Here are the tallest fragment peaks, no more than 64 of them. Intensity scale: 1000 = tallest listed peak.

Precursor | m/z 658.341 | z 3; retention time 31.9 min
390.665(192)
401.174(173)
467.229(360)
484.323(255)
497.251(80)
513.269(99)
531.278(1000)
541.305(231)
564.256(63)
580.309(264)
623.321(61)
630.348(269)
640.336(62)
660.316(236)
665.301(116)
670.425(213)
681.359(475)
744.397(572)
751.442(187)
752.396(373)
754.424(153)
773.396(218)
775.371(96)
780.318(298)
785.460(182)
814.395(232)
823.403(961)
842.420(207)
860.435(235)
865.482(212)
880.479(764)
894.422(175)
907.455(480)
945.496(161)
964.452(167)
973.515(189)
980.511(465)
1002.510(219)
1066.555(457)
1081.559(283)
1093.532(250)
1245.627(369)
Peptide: KDISPPLEWYNVPEGTK - good
Chemical formula: C91H137N21O28 | Monoisotopic mass: 1971.9942 Da | Bonds covered: 7 of 16 | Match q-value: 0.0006 | Protein match: PEBP (Phosphatidylethanolamine-binding protein) family protein (At5g01300, Q9M042) | Residues: 32-48 | Measured neutral mass: 1972.001 Da
Fragment ions:
390.665(192) = ?
401.174(173) = ?
467.229(360) = ?
484.323(255) = ?
497.251(80) = ?
513.269(99) = y5-H2O
531.278(1000) = y5
541.305(231) = b5
564.256(63) = ?
580.309(264) = ?
623.321(61) = internal PPLEW
630.348(269) = y6
640.336(62) = ?
660.316(236) = ?
665.301(116) = ?
670.425(213) = ?
681.359(475) = ?
744.397(572) = y7
751.442(187) = b7
752.396(373) = ?
754.424(153) = ?
773.396(218) = ?
775.371(96) = ?
780.318(298) = ?
785.460(182) = ?
814.395(232) = ?
823.403(961) = ?
842.420(207) = ?
860.435(235) = ?
865.482(212) = ?
880.479(764) = b8
894.422(175) = ?
907.455(480) = y8
945.496(161) = ?
964.452(167) = ?
973.515(189) = ?
980.511(465) = ?
1002.510(219) = ?
1066.555(457) = b9
1081.559(283) = ?
1093.532(250) = y9
1245.627(369) = ?
Likely interfering peptide: RNPEYISLGC(+57.02)DSVPVLR, 3+, precursor 659.01. Ions: y4 484.32, b4 497.25, b5 660.32, y6 670.43, b6 773.40, b8 973.52, y9 1002.51

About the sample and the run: Organism: Arabidopsis thaliana. Recorded for this sample: material: rosette leaf, StrepTactin affinity eluate. Protein cleavage by trypsin. MS used: Q Exactive.